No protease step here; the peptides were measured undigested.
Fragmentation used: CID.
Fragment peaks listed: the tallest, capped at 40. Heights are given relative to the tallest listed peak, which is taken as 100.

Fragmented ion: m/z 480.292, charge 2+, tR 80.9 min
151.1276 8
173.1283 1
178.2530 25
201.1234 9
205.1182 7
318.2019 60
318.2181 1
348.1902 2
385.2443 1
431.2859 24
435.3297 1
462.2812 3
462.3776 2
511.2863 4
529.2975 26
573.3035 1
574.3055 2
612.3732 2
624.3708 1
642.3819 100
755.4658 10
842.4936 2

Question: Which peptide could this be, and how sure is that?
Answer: SLQSLIISV
P(correct): 99%

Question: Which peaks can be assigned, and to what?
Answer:
  173.13 a2
  201.12 b2
  205.12 y2
  318.20 y3
  431.29 y4
  511.29 b5-H2O
  529.30 b5
  624.37 b6-H2O
  642.38 b6
  755.47 b7
  842.49 b8

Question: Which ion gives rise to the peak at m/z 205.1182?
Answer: It is y2 at m/z 205.1182: the last 2 residues (SV), charge 1+.

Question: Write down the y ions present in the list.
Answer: y2, y3 and y4.